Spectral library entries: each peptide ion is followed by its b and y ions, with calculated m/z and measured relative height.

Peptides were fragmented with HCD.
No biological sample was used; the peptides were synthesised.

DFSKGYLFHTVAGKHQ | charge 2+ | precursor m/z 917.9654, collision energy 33
147.076: 36.0 "y1"
263.103: 22.0 "b2"
284.135: 100.0 "y2"
350.135: 7.0 "b3"
412.230: 8.0 "y3"
469.252: 17.0 "y4"
478.230: 5.0 "b4"
535.251: 17.0 "b5"
540.289: 24.0 "y5"
639.357: 12.0 "y6"
679.354: 4.0 "y12^2+"
698.314: 13.0 "b6"
740.405: 19.0 "y7"
743.402: 11.0 "y13^2+"
776.401: 3.0 "b14^2+"
786.918: 11.0 "y14^2+"
811.398: 8.0 "b7"
844.931: 7.0 "b15^2+"
860.452: 28.0 "y15^2+"
877.464: 28.0 "y8"
958.467: 5.0 "b8"
1024.532: 20.0 "y9"
1095.526: 13.0 "b9"
1137.616: 13.0 "y10"
1295.642: 5.0 "b11"
1300.680: 7.0 "y11"
1357.701: 10.0 "y12"

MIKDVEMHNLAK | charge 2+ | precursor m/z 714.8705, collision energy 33
147.113: 28.0 "y1"
218.150: 31.0 "y2"
245.132: 22.0 "b2"
331.234: 17.0 "y3"
445.277: 25.0 "y4"
488.254: 33.0 "b4"
549.757: 30.0 "b9^2+"
582.336: 25.0 "y5"
587.322: 9.0 "b5"
592.808: 100.0 "y10^2+"
606.299: 9.0 "b10^2+"
641.818: 7.0 "b11^2+"
649.350: 13.0 "y11^2+"
713.376: 19.0 "y6"
842.419: 38.0 "y7"
941.487: 35.0 "y8"
984.464: 6.0 "b8"
1056.514: 85.0 "y9"
1098.507: 10.0 "b9"
1184.609: 55.0 "y10"
1297.693: 8.0 "y11"

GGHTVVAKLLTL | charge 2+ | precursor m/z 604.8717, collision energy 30
132.102: 9.0 "y1"
233.150: 100.0 "y2"
252.109: 98.0 "b3"
346.234: 12.0 "y3"
353.157: 73.0 "b4"
375.716: 10.0 "b8^2+"
432.259: 65.0 "b9^2+"
452.225: 60.0 "b5"
459.318: 4.0 "y4"
488.801: 55.0 "b10^2+"
539.324: 48.0 "b11^2+"
547.850: 35.0 "y10^2+"
551.294: 42.0 "b6"
587.413: 9.0 "y5"
622.331: 52.0 "b7"
658.450: 29.0 "y6"
750.426: 21.0 "b8"
757.518: 42.0 "y7"
856.587: 26.0 "y8"
863.510: 33.0 "b9"
957.634: 26.0 "y9"
976.594: 30.0 "b10"
1077.641: 3.0 "b11"

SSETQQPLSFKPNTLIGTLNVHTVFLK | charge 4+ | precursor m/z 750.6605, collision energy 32
147.113: 63.7 "y1"
175.071: 76.9 "b2"
204.136: 5.5 "y3^2+"
260.197: 31.9 "y2"
304.114: 40.6 "b3"
372.724: 16.5 "y6^2+"
405.162: 50.5 "b4"
407.265: 46.1 "y3"
422.258: 7.7 "y7^2+"
479.279: 20.9 "y8^2+"
506.334: 19.8 "y4"
533.220: 30.8 "b5"
535.821: 17.6 "y9^2+"
586.345: 15.4 "y10^2+"
589.677: 9.9 "y16^3+"
607.381: 36.3 "y5"
614.856: 41.7 "y11^2+"
632.375: 15.4 "y17^3+"
661.279: 34.1 "b6"
671.398: 31.9 "y12^2+"
710.409: 19.8 "y19^3+"
727.940: 6.6 "y13^2+"
744.440: 76.9 "y6"
748.103: 7.7 "y20^3+"
780.454: 78.0 "y21^3+"
829.923: 4.4 "b15^2+"
835.485: 4.4 "y15^2+"
843.509: 26.4 "y7"
884.012: 42.8 "y16^2+"
899.509: 7.7 "y24^3+"
942.523: 6.6 "y25^3+"
948.059: 17.6 "y17^2+"
957.552: 72.5 "y8"
1021.594: 9.9 "y18^2+"
1065.109: 20.9 "y19^2+"
1070.636: 22.0 "y9"
1121.651: 11.0 "y20^2+"
1170.178: 38.5 "y21^2+"
1171.683: 39.6 "y10"
1228.705: 100.0 "y11"
1341.789: 35.2 "y12"
1454.873: 4.4 "y13"
1767.016: 13.2 "y16"

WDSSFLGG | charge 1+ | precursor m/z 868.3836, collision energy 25
246.145: 5.0 "y3"
302.114: 5.0 "b2"
389.146: 12.0 "b3"
393.213: 17.0 "y4"
476.178: 13.0 "b4"
480.245: 7.0 "y5"
567.277: 15.0 "y6"
623.246: 55.0 "b5"
736.330: 100.0 "b6"
793.352: 21.0 "b7"

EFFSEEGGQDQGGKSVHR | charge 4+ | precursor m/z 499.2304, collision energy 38
175.119: 88.0 "y1"
249.643: 2.0 "y4^2+"
277.118: 42.0 "b2"
312.178: 55.0 "y2"
313.690: 3.0 "y5^2+"
342.201: 6.0 "y6^2+"
370.712: 35.0 "y7^2+"
411.246: 24.0 "y3"
424.187: 8.0 "b3"
434.741: 31.0 "y8^2+"
492.254: 54.0 "y9^2+"
498.278: 100.0 "y4"
511.219: 3.0 "b4"
556.284: 8.0 "y10^2+"
584.794: 17.0 "y11^2+"
613.305: 44.0 "y12^2+"
626.373: 14.0 "y5"
640.261: 3.0 "b5"
677.827: 12.0 "y13^2+"
683.395: 31.0 "y6"
740.416: 93.0 "y7"
868.475: 28.0 "y8"
983.502: 25.0 "y9"

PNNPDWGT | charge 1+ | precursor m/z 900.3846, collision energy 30
212.103: 63.0 "b2"
326.146: 99.0 "b3"
363.166: 26.0 "y3"
423.199: 19.0 "b4"
538.226: 70.0 "b5"
575.246: 100.0 "y5"
689.289: 20.0 "y6"
724.305: 29.0 "b6"
781.326: 15.0 "b7"

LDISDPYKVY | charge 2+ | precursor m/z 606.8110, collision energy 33
182.081: 64.0 "y1"
229.118: 100.0 "b2"
281.150: 21.0 "y2"
335.184: 5.0 "y5^2+"
342.202: 16.0 "b3"
392.697: 1.0 "y6^2+"
409.245: 42.0 "y3"
429.234: 8.0 "b4"
492.755: 2.0 "y8^2+"
516.274: 2.0 "b9^2+"
544.261: 12.0 "b5"
572.308: 8.0 "y4"
641.314: 3.0 "b6"
669.361: 83.0 "y5"
784.388: 15.0 "y6"
804.377: 13.0 "b7"
871.420: 36.0 "y7"
932.472: 9.0 "b8"
984.504: 18.0 "y8"
1031.541: 15.0 "b9"
1099.531: 16.0 "y9"

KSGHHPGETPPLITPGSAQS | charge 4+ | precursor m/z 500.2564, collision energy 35
106.050: 58.0 "y1"
234.108: 7.0 "y2"
343.502: 5.0 "b10^3+"
410.215: 6.0 "b4"
415.699: 3.0 "b8^2+"
466.223: 60.0 "b9^2+"
484.925: 9.0 "b14^3+"
514.749: 34.0 "b10^2+"
536.283: 4.0 "b16^3+"
546.252: 46.0 "y6"
547.274: 35.0 "b5"
563.275: 44.0 "b11^2+"
565.293: 5.0 "b17^3+"
619.817: 100.0 "b12^2+"
644.326: 5.0 "b6"
647.299: 12.0 "y7"
676.359: 26.0 "b13^2+"
726.883: 20.0 "b14^2+"
830.390: 4.0 "b8"
931.438: 12.0 "b9"
1238.628: 7.0 "b12"

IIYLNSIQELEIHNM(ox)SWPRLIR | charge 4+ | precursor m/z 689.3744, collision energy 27
175.119: 3.2 "y1"
227.175: 58.1 "b2"
390.239: 21.0 "b3"
480.263: 3.2 "y11^3+"
503.323: 3.2 "b4"
523.277: 1.6 "y12^3+"
594.819: 6.5 "y9^2+"
603.986: 1.6 "y14^3+"
617.366: 1.6 "b5"
646.672: 8.1 "y15^3+"
663.348: 16.1 "y10^2+"
684.367: 14.5 "y16^3+"
713.377: 24.2 "y17^3+"
719.890: 14.5 "y11^2+"
751.392: 64.5 "y18^3+"
784.412: 22.6 "y12^2+"
785.404: 6.5 "b19^3+"
789.086: 35.5 "y19^3+"
840.954: 29.0 "y13^2+"
843.441: 100.0 "y20^3+"
881.135: 4.8 "y21^3+"
905.475: 35.5 "y14^2+"
969.504: 74.2 "y15^2+"
1026.046: 21.0 "y16^2+"
1069.562: 21.0 "y17^2+"
1126.584: 40.3 "y18^2+"
1183.126: 3.2 "y19^2+"
1188.631: 3.2 "y9"

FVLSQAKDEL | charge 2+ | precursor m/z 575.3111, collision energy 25
132.102: 14.0 "y1"
247.144: 67.0 "b2"
352.185: 1.0 "y6^2+"
360.228: 11.0 "b3"
447.260: 4.0 "b4"
452.243: 16.0 "y8^2+"
501.777: 2.0 "y9^2+"
504.266: 7.0 "y4"
509.764: 14.0 "b9^2+"
575.304: 100.0 "y5"
646.356: 2.0 "b6"
703.362: 13.0 "y6"
774.451: 1.0 "b7"
790.394: 49.0 "y7"
889.478: 4.0 "b8"
903.478: 86.0 "y8"
1002.547: 4.0 "y9"
1018.520: 16.0 "b9"

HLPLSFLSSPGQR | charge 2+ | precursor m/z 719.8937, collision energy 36
175.119: 5.0 "y1"
251.150: 61.0 "b2"
457.252: 8.0 "y4"
544.284: 4.0 "y5"
594.822: 1.0 "y11^2+"
631.316: 9.0 "y6"
744.400: 6.0 "y7"
891.468: 6.0 "y8"
978.500: 15.0 "y9"
1091.584: 5.0 "y10"
1188.637: 100.0 "y11"
1301.721: 3.0 "y12"

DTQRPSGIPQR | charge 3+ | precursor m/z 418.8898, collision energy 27
175.119: 9.0 "y1"
200.619: 34.0 "y3^2+"
217.082: 8.0 "b2"
251.124: 1.0 "b4^2+"
303.178: 6.0 "y2"
371.678: 3.0 "b7^2+"
377.714: 2.0 "y7^2+"
400.230: 100.0 "y3"
428.220: 2.0 "b8^2+"
455.764: 16.0 "y8^2+"
501.242: 5.0 "b4"
519.794: 83.0 "y9^2+"
570.318: 9.0 "y10^2+"
657.368: 2.0 "y6"
742.348: 35.0 "b7"
754.421: 6.0 "y7"
855.432: 5.0 "b8"